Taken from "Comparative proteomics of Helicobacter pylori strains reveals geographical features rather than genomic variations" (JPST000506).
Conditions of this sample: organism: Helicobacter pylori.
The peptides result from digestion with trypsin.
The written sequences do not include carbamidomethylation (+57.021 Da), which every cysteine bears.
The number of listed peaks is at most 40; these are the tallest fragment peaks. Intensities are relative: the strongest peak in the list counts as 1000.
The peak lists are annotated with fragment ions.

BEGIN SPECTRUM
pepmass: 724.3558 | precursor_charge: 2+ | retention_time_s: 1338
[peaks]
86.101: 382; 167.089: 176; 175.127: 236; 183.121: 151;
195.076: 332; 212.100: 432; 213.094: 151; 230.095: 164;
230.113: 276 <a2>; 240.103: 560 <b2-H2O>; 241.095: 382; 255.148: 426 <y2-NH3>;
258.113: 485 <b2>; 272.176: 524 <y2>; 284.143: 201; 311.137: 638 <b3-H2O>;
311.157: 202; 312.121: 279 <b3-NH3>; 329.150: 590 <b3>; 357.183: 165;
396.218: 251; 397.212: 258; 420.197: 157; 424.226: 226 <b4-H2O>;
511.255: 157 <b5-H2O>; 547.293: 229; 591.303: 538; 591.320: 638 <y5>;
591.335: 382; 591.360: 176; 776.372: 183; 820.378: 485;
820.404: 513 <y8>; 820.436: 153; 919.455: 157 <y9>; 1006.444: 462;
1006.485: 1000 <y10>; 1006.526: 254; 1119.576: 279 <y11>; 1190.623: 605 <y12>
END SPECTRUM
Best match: QEAISVGGDFATPR (99%)
Molecular formula: C62H98N18O22; Monoisotopic mass: 1446.7103 Da; Bonds covered: 7 of 13; Organism: Helicobacter pylori; Neutral mass: 1446.697 Da; Residues whose order the peaks leave open: Q1-E2, G7-D9, F10-T12, P13-R14